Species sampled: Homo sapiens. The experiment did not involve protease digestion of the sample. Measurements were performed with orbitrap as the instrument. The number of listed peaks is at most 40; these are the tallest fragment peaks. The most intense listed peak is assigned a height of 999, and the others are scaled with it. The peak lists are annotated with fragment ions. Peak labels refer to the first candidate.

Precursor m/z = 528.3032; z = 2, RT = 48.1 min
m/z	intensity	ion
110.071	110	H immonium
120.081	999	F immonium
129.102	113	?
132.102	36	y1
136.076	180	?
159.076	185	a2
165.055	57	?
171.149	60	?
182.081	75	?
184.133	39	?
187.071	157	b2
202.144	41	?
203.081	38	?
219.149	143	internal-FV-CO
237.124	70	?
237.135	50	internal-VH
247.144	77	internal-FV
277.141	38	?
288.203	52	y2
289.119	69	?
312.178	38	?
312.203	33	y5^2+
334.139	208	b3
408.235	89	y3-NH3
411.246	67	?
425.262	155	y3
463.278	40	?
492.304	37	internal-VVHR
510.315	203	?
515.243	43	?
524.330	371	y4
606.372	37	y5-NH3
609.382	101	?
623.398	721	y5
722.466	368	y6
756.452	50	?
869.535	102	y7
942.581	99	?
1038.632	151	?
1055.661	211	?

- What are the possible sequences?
  DAFVVVHRI
Posterior probability: 99%

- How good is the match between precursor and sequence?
  Since the calculated m/z is 528.3035, the error works out to -0.5 ppm.

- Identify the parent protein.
  Plexin domain-containing protein 2 (PLXDC2, Q6UX71), residues 282 to 290.

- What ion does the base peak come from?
  The ion at m/z 120.081 is F immonium, corresponding to the immonium ion of phenylalanine.